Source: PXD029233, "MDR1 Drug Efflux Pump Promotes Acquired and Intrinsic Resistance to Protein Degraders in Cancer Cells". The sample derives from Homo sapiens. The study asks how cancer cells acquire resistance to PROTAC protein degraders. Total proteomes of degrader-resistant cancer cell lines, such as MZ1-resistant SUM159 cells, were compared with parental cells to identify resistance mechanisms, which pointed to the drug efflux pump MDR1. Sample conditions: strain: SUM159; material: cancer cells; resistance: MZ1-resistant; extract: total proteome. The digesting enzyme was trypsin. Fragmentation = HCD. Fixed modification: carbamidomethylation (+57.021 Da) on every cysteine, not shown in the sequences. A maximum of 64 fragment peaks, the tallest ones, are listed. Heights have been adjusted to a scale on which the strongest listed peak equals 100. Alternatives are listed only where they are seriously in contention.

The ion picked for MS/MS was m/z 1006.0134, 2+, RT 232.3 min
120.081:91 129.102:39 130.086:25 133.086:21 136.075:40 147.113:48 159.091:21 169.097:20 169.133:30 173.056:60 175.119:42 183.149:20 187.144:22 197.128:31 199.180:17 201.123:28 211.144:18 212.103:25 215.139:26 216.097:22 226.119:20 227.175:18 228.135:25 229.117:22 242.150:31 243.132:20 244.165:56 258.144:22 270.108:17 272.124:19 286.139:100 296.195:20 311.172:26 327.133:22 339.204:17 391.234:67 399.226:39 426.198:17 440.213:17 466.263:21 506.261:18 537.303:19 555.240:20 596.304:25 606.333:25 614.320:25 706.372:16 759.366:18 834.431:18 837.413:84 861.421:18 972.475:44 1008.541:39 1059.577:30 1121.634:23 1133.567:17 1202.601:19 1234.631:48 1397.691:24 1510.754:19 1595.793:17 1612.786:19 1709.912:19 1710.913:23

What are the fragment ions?
y1 +K at 147.113; y3 +PF at 391.234; y4 +D at 506.261; y6 +TV at 706.372; y7 +Q at 834.431; y11 at 1234.631; y12 +Y at 1397.691; y14 +NT at 1612.786; b1 +[+43.0058]-E at 173.056; b2 +I at 286.139; b3 +I at 399.226; b5 +NT at 614.320; y1-18 at 129.102; y1-17 at 130.086; b5-18 at 596.304; b6-18 at 759.366; a2 at 258.144; immonium F at 120.081; immonium Y at 136.075

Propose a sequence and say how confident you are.
[+43.0058]-EIINTYTEAVQTVDPFK (90%)

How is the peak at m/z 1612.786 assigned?
m/z 1612.786 is labelled y14, which refers to the last 14 residues (NTYTEAVQTVDPFK), charge 1+.

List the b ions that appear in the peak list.
b1, b2, b3 and b5.

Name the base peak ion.
m/z 286.139 is b2: the first 2 residues (EI), charge 1+.

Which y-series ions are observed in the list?
y1, y3, y4, y6, y7, y11, y12 and y14.